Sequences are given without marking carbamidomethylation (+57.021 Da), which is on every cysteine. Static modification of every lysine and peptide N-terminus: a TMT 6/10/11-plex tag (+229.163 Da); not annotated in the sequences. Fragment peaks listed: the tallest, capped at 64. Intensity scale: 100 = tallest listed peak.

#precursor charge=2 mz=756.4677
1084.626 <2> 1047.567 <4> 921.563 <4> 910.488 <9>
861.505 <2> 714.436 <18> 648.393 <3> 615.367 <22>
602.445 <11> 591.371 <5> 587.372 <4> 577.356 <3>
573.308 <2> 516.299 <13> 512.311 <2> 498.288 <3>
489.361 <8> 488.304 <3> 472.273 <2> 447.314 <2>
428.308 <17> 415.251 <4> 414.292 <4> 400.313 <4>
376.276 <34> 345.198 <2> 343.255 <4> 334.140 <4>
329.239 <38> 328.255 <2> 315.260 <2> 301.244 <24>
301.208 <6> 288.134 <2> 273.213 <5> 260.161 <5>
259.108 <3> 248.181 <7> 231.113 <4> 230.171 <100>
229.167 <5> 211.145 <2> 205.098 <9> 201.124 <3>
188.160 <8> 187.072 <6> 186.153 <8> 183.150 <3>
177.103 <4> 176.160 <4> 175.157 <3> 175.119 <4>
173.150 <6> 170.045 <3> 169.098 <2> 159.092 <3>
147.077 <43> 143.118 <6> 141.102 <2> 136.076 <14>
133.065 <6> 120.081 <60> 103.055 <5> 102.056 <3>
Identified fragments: 376.276 = y1 +K, 489.361 = y2 +L, 602.445 = y3 +L, 921.563 = y6 +GFD, 1084.626 = y7 +Y, 329.239 = b1 +V, 428.308 = b2 +V, 591.371 = b3 +Y, 648.393 = b4 +G, 910.488 = b6 +FD, 301.244 = a1, 400.313 = a2, 120.081 = imm F, 136.076 = imm Y, 230.171 = whole tag
Possible sequences: {"VVYGFDLLK": "very high, 99%"}
PTMs: only the fixed ones
Formula: C68[13C]8H120N12[15N]2O17
Precursor mass error: +2.9 ppm
Matched intensity: 55%
Cleavages seen: 7 of 8
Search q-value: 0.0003

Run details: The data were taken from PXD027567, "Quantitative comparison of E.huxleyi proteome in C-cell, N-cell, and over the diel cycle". The sample under study is from Emiliania huxleyi. Protein cleavage by trypsin. Tandem mass spectra were obtained on Q Exactive HF by means of HCD fragmentation.